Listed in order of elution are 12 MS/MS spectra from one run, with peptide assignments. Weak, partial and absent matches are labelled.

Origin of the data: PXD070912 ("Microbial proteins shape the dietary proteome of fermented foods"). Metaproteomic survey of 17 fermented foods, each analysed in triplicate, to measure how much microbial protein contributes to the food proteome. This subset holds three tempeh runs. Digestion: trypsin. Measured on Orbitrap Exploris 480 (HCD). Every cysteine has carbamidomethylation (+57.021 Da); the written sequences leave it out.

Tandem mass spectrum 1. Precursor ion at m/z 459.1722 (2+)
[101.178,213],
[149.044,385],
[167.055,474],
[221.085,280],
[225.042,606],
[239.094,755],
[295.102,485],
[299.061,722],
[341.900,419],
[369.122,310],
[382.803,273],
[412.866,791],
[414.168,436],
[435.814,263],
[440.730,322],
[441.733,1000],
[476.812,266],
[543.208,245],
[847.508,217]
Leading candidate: DDSWSHNG
Match confidence: 60%
Ions assigned: {"y4": 414.168}

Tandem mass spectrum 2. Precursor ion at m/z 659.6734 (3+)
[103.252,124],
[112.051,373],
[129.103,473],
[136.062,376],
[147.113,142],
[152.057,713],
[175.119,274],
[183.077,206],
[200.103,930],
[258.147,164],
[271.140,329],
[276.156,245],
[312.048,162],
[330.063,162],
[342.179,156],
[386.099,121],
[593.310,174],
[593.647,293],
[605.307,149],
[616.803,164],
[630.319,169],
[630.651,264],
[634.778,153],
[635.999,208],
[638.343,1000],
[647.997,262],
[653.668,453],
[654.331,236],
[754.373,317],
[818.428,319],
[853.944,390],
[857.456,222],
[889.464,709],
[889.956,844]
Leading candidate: AQAAKEKTQEM(ox)AQAAKEK
Match confidence: 90%
Mods: oxidation on M11
Bond coverage: 8 of 17
Ions assigned: {"y1-H2O": 129.103, "y1": 147.113, "b2-NH3": 183.077, "b2": 200.103, "y2-H2O": 258.147, "b3": 271.140, "y2": 276.156, "b4": 342.179, "y16^3+": 593.310, "y16^3+ isotope": 593.647, "b11^2+": 616.803, "y17^3+": 635.999, "precursor-CH4SO^3+": 638.343, "precursor-H2O^3+": 653.668, "y13^2+": 754.373, "y14^2+": 818.428, "y15^2+": 853.944, "y16^2+": 889.464}

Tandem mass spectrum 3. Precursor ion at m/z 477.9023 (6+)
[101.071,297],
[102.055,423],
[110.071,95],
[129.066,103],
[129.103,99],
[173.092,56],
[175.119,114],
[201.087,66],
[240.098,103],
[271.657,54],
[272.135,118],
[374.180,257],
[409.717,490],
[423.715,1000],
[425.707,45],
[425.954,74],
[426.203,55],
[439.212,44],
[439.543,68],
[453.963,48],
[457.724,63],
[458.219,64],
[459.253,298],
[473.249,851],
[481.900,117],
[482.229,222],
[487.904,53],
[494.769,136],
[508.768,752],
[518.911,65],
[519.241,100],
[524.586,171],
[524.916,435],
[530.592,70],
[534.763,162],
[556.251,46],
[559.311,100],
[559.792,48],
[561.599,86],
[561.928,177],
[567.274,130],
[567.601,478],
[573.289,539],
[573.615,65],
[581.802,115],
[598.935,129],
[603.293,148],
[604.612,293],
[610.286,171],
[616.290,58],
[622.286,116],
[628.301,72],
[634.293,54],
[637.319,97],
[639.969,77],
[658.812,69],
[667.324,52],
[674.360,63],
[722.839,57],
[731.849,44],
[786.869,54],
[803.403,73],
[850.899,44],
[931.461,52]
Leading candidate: RDRDFGVVAEQQQQHHQEDQQKR
Match confidence: 99%
Mods: none
Bond coverage: 15 of 22
Ions assigned: {"imm(Q)": 101.071, "imm(E)": 102.055, "imm(H)": 110.071, "internal AE-CO": 173.092, "y1": 175.119, "internal AE": 201.087, "y4-NH3^2+": 271.657, "b2": 272.135, "b6^2+": 374.180, "b7^2+": 423.715, "y7-NH3^2+": 457.724, "b8^2+": 473.249, "y11^3+": 487.904, "b9^2+": 508.768, "y12^3+": 530.592, "y8^2+": 534.763, "b10^2+": 573.289, "y9^2+": 603.293, "y14^3+": 616.290, "b11^2+": 637.319, "y15^3+": 639.969, "y10-NH3^2+": 658.812, "y10^2+": 667.324, "y5": 674.360, "y11-NH3^2+": 722.839, "y12-NH3^2+": 786.869, "y6": 803.403, "y13-NH3^2+": 850.899, "y7": 931.461}

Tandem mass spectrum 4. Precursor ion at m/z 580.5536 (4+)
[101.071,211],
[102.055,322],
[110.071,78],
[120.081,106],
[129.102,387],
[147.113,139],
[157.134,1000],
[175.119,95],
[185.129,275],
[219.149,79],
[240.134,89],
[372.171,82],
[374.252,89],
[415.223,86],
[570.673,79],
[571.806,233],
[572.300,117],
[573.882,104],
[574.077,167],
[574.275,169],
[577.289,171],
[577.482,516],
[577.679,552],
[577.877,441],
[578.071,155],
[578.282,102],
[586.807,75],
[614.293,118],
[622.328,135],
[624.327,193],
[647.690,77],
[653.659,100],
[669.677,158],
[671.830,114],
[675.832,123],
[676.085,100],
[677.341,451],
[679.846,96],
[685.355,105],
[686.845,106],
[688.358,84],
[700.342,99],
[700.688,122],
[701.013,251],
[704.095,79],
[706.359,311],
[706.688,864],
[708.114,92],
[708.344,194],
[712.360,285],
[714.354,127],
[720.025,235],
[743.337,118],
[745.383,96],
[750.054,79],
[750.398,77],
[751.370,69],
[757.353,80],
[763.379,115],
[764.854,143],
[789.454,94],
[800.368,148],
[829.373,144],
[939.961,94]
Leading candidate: ALQKIM(ox)ENQSEELEEKQKK
Match confidence: 99%
Mods: oxidation on M6
Bond coverage: 9 of 18
Ions assigned: {"imm(Q)": 101.071, "imm(E)": 102.055, "y1-H2O": 129.102, "y1": 147.113, "a2": 157.134, "b2": 185.129, "y9-H2O^2+": 571.806, "y9-NH3^2+": 572.300, "y10^2+": 624.327, "y16^3+": 669.677, "y11-NH3^2+": 679.846, "y11^2+": 688.358, "y17^3+": 712.360, "y12^2+": 745.383, "y18^3+": 750.054, "y6": 789.454, "y15^2+": 939.961}

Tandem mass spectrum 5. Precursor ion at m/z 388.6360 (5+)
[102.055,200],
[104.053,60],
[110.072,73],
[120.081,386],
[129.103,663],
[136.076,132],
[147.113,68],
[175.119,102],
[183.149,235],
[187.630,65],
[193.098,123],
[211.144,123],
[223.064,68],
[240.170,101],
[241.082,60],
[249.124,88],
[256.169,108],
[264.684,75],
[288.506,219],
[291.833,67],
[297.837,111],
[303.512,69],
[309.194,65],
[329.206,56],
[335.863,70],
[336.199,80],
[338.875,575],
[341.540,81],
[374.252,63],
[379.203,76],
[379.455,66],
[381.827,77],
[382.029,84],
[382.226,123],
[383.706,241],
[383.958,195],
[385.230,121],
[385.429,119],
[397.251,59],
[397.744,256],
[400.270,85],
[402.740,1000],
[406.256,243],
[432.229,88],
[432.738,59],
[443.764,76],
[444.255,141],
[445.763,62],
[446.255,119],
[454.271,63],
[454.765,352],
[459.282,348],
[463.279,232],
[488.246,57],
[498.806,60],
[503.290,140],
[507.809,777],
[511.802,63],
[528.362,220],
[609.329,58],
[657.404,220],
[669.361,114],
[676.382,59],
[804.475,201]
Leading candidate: KKPEKVTNPLFEKRPK
Match confidence: 99%
Mods: none
Bond coverage: 9 of 15
Ions assigned: {"imm(E)": 102.055, "imm(F)": 120.081, "b2^2+": 129.103, "y1": 147.113, "internal PL-CO": 183.149, "internal PL": 211.144, "b2-NH3": 240.170, "y4-NH3^2+": 256.169, "y4^2+": 264.684, "y5^2+": 329.206, "y8^3+": 338.875, "b9^3+": 341.540, "precursor-NH3^5+": 385.230, "precursor-NH3^5+ isotope": 385.429, "b7-H2O^2+": 397.251, "b7-NH3^2+": 397.744, "y3": 400.270, "y6^2+": 402.740, "b7^2+": 406.256, "b8-H2O^2+": 454.271, "b8-NH3^2+": 454.765, "y7^2+": 459.282, "b8^2+": 463.279, "y8-H2O^2+": 498.806, "b9-NH3^2+": 503.290, "y8^2+": 507.809, "b9^2+": 511.802, "y4": 528.362, "y5": 657.404, "internal PEKVTN": 669.361, "y6": 804.475}

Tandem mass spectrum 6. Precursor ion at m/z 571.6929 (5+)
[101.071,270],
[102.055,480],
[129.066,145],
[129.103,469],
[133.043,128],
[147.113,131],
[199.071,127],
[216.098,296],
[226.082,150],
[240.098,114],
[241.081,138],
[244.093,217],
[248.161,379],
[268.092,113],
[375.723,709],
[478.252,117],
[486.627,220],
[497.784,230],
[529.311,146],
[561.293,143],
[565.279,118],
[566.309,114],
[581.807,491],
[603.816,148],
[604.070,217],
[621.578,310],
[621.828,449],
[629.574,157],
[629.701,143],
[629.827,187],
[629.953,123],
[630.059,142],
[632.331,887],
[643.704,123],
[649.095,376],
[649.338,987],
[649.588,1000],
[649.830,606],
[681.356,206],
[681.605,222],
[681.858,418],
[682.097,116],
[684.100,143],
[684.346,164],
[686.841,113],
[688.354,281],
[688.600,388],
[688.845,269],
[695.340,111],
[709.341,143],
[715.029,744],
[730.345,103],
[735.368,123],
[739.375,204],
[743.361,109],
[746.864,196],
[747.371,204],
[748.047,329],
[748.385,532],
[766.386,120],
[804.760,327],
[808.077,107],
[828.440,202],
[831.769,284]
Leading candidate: NEQAGLVGHRDVTDVTGDRGVTVTETK
Match confidence: 90%
Mods: none
Bond coverage: 12 of 26
Ions assigned: {"imm(Q)": 101.071, "imm(E)": 102.055, "y1-H2O": 129.103, "y1": 147.113, "a2": 216.098, "b2-H2O": 226.082, "b2": 244.093, "y2": 248.161, "y4": 478.252, "y11^2+": 581.807, "b12-H2O^2+": 629.827, "y12^2+": 632.331, "y13^2+": 681.858, "b7-NH3": 695.340, "y20^3+": 715.029, "y14^2+": 739.375, "b14^2+": 746.864, "b14^2+ isotope": 747.371, "y21^3+": 748.047, "y21^3+ isotope": 748.385, "y23^3+": 804.760, "y24^3+": 828.440}

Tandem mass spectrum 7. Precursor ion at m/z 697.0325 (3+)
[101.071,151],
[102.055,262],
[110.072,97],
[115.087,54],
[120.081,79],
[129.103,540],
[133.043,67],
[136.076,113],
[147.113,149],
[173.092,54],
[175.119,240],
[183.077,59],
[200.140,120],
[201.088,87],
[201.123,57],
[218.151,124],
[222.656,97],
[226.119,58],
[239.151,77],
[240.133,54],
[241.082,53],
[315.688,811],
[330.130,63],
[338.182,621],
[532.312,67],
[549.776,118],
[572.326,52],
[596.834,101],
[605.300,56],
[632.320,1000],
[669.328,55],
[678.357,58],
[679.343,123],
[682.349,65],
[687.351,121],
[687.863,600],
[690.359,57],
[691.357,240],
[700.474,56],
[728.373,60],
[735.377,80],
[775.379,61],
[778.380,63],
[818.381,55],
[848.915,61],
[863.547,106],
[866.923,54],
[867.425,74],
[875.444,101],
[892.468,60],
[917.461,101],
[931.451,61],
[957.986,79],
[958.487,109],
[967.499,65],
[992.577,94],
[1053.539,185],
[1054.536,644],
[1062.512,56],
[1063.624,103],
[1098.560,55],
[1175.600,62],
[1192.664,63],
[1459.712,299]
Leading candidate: VRVVNCQGNAVFDGELRR
Match confidence: 90%
Mods: only the fixed ones
Bond coverage: 7 of 17
Ions assigned: {"imm(Q)": 101.071, "imm(E)": 102.055, "b2-NH3^2+": 120.081, "imm(C(cam))": 133.043, "y1": 175.119, "y3^2+": 222.656, "b2-NH3": 239.151, "y5^2+": 315.688, "b10^2+": 549.776, "precursor-NH3^3+": 691.357, "y14^2+": 818.381, "y7-NH3": 875.444, "y7": 892.468, "y16^2+": 917.461, "b17^2+": 957.986, "b17^2+ isotope": 958.487, "b10": 1098.560, "b13": 1459.712}

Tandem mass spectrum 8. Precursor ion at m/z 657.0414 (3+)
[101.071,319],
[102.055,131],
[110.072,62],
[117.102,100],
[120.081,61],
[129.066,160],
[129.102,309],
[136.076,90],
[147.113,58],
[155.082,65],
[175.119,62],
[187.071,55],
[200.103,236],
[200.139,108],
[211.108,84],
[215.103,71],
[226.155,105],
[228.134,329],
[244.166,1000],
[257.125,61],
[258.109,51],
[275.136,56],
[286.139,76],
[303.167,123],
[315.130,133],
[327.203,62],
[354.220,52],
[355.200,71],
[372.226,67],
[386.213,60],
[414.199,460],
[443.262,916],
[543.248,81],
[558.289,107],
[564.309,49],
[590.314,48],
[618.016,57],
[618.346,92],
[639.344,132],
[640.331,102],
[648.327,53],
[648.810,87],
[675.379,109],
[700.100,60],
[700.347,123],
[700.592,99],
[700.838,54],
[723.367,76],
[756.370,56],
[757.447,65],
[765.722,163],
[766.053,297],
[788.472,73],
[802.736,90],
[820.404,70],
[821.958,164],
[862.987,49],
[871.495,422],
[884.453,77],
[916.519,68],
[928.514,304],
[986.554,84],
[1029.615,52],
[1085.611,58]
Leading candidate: VQVEENKILQISGERVK
Match confidence: 99%
Mods: none
Bond coverage: 8 of 16
Ions assigned: {"imm(Q)": 101.071, "imm(E)": 102.055, "y1-H2O": 129.102, "y1": 147.113, "a2": 200.139, "b2-NH3": 211.108, "b2": 228.134, "b3": 327.203, "y6": 675.379, "y13^2+": 757.447, "y7": 788.472, "y14^2+": 821.958, "y15-NH3^2+": 862.987, "y15^2+": 871.495, "y8": 916.519, "y9": 1029.615}

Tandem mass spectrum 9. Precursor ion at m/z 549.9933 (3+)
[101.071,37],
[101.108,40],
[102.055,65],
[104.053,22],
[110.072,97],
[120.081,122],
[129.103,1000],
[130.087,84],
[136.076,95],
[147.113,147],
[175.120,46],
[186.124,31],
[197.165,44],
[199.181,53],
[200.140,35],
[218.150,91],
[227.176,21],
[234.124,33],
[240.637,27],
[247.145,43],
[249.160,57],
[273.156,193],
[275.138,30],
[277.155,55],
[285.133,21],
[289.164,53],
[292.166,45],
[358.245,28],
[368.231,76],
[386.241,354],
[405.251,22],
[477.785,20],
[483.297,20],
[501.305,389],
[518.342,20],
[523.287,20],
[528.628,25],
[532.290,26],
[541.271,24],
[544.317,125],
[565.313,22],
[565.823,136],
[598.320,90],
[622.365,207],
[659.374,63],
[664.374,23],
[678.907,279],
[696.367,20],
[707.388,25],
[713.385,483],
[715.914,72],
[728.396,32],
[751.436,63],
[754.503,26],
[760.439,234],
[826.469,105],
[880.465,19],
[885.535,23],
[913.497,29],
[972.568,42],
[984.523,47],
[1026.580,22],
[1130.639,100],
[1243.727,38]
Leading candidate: KYLLGTSMARPVIAK
Match confidence: 99%
Mods: none
Bond coverage: 10 of 14
Ions assigned: {"a1": 101.108, "imm(M)": 104.053, "y1-H2O": 129.103, "y1-NH3": 130.087, "imm(Y)": 136.076, "y1": 147.113, "internal LL-CO": 199.181, "y2-H2O": 200.140, "y2": 218.150, "internal LL": 227.176, "internal YL-CO": 249.160, "b2-NH3": 275.138, "internal YL": 277.155, "b2": 292.166, "b3": 405.251, "y9-H2O^2+": 477.785, "b4-NH3": 501.305, "precursor-NH3^3+": 544.317, "y11^2+": 565.823, "y12^2+": 622.365, "b12^2+": 659.374, "y13^2+": 678.907, "b13^2+": 715.914, "b14^2+": 751.436, "y7": 754.503, "y14^2+": 760.439, "y8": 885.535, "y9": 972.568, "y11": 1130.639, "y12": 1243.727}

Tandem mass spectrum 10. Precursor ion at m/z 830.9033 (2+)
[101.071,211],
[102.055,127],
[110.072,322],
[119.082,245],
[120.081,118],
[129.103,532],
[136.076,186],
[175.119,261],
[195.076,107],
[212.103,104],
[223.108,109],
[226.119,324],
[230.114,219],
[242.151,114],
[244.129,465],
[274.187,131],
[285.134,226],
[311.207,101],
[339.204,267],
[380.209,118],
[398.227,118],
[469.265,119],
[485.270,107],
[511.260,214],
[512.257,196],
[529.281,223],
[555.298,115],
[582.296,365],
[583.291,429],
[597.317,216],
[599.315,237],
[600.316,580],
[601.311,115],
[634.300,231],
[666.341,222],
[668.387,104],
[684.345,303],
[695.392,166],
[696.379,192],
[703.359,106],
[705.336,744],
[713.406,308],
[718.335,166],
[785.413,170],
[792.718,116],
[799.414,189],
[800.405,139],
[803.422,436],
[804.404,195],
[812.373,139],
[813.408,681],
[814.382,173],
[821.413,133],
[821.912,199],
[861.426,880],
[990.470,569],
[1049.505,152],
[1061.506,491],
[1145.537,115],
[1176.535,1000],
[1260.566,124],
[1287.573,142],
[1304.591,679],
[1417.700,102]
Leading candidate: AATLQDAEGVACAEVR
Match confidence: 99%
Mods: only the fixed ones
Bond coverage: 11 of 15
Ions assigned: {"imm(Q)": 101.071, "imm(E)": 102.055, "y1": 175.119, "b3-H2O": 226.119, "internal LQ": 242.151, "b3": 244.129, "y2": 274.187, "b4-H2O": 339.204, "b5": 485.270, "y5": 634.300, "y6": 705.336, "y7": 804.404, "y8": 861.426, "y9": 990.470, "y10": 1061.506, "y11": 1176.535, "y12-NH3": 1287.573, "y12": 1304.591}

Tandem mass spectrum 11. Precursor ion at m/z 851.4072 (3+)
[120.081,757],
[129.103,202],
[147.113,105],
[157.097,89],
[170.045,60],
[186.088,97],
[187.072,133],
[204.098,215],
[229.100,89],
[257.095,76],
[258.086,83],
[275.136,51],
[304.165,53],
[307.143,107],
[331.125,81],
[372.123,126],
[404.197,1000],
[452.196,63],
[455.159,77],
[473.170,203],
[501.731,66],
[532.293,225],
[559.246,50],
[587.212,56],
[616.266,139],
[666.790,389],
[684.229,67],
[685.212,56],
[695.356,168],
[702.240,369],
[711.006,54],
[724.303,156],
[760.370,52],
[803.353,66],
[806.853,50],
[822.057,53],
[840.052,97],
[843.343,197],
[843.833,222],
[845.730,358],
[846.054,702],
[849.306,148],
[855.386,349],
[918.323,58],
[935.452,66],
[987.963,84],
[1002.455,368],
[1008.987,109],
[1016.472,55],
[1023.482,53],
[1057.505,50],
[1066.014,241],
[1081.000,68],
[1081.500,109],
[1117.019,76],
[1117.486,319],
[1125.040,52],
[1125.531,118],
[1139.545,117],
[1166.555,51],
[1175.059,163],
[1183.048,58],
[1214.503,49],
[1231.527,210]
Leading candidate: VGFSTSSLHSHGVKCGDLFNFANA
Match confidence: 90%
Mods: only the fixed ones
Bond coverage: 8 of 23
Ions assigned: {"imm(F)": 120.081, "a2": 129.103, "b2": 157.097, "y2-H2O": 186.088, "y2-NH3": 187.072, "y2": 204.098, "y3": 275.136, "b3": 304.165, "y4-H2O": 404.197, "precursor-NH3^3+": 845.730, "b18^2+": 935.452, "b19^2+": 1008.987, "b20-NH3^2+": 1057.505, "b20^2+": 1066.014, "y20^2+": 1081.500, "y21^2+": 1125.040, "b21^2+": 1139.545, "b22-NH3^2+": 1166.555, "b22^2+": 1175.059}

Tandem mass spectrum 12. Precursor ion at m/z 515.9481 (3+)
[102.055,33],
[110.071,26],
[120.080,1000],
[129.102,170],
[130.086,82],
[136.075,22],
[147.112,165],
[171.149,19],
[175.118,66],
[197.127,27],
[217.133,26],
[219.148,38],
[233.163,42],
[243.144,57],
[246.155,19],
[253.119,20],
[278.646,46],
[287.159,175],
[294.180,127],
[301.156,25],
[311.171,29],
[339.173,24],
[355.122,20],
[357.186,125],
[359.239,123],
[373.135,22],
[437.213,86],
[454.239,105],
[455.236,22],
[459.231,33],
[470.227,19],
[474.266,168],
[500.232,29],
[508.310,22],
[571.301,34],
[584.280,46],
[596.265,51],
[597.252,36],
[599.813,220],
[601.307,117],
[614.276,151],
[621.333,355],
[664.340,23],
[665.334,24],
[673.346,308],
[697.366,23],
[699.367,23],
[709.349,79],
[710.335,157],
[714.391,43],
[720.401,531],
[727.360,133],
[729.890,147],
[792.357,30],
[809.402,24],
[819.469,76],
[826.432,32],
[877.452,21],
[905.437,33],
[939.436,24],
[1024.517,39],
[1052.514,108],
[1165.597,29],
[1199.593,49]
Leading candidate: QLEENLVVFDLAR
Match confidence: 99%
Mods: none
Bond coverage: 9 of 12
Ions assigned: {"imm(E)": 102.055, "imm(F)": 120.080, "y1": 175.118, "y2": 246.155, "y5^2+": 311.171, "internal EEN-H2O": 355.122, "y3": 359.239, "internal EEN": 373.135, "y4": 474.266, "b4": 500.232, "b5-H2O": 596.265, "b5-NH3": 597.252, "b5": 614.276, "y5": 621.333, "a6": 699.367, "b6-H2O": 709.349, "b6-NH3": 710.335, "y6": 720.401, "b6": 727.360, "b7-NH3": 809.402, "y7": 819.469, "b7": 826.432}
Looks chimeric with: NKNPFLFGSNRFETLFK/4 at m/z 515.52, with y1 147.112, b2 243.144, y2 294.180, b3 357.186, b4 454.239, y4 508.310, b5 601.307, b6 714.391